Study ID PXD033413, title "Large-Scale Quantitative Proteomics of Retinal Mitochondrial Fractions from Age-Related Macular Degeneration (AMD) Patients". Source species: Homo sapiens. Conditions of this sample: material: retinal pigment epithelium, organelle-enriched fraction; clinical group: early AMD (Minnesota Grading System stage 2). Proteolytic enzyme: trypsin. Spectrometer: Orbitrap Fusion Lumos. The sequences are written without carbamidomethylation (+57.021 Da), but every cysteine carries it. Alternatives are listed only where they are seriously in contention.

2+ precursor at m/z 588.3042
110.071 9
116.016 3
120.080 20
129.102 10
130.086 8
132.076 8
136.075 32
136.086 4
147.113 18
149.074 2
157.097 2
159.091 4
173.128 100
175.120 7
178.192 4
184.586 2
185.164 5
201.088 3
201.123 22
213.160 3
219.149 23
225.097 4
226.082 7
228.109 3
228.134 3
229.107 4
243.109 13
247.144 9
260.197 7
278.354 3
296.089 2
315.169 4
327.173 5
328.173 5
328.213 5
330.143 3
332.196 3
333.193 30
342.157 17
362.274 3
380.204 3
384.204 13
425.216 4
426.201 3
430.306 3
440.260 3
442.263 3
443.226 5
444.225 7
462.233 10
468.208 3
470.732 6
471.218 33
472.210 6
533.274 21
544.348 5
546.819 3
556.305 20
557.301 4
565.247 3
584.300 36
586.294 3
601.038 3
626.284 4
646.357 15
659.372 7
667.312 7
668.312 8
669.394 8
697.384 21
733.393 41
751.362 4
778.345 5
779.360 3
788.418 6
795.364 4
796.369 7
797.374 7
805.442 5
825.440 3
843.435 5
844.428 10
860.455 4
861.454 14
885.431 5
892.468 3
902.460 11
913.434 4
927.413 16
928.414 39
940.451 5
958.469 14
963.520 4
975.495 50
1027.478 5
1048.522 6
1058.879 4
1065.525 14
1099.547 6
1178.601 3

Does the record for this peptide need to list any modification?
No, nothing to report.

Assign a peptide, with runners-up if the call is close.
SLNQSLAEWK 99%

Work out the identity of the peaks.
129.102 [y1-H2O]; 130.086 [y1-NH3]; 147.113 [y1]; 159.091 [immonium W]; 173.128 [a2]; 201.123 [b2]; 315.169 [b3]; 330.143 [int NQS]; 333.193 [y2]; 425.216 [b4-H2O]; 426.201 [b4-NH3]; 443.226 [b4]; 444.225 [y3-H2O]; 462.233 [y3]; 533.274 [y4]; 646.357 [y5]; 733.393 [y6]; 843.435 [b8]; 844.428 [y7-NH3]; 861.454 [y7]; 958.469 [y8-NH3]; 975.495 [y8]
Probably co-isolated: RGPCIIYNEDNGIIK/3 at m/z 587.97, with 260.197 [y2]; 430.306 [y4]; 471.218 [b4]; 544.348 [y5]; 584.300 [b5]; 659.372 [y6]; 697.384 [b6]; 788.418 [y7]; 902.460 [y8]; 1065.525 [y9]